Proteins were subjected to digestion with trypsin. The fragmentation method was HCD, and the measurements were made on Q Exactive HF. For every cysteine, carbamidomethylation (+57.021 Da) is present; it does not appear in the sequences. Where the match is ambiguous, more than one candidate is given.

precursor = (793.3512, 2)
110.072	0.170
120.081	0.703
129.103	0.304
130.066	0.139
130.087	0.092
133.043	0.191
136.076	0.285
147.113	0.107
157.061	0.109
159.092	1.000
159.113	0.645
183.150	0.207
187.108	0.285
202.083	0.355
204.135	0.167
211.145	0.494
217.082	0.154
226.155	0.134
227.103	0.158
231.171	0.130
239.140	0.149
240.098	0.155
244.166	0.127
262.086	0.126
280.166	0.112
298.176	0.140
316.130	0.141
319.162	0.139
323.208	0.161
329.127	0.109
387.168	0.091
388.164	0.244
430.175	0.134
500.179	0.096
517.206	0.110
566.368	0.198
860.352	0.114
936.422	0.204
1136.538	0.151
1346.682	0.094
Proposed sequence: SNWEAGNTFTCSVL 0.85
Mods: only the fixed ones | Molecular formula: C68H100N18O24S | Calculated monoisotopic mass: 1584.6879 Da | Mass error: -0.0 ppm | Observed mass: 1584.688 Da | Residues whose order the peaks leave open: S1-N2, A5-T8, F9-S12, V13-L14
Peaks accounted for: W immonium 159.092; F immonium 120.081; b2 202.083; b3 388.164; C(cam) immonium 133.043; int NWE 430.175; y2 231.171; b8 860.352; b4 517.206; b4-NH3 500.179; int WEA 387.168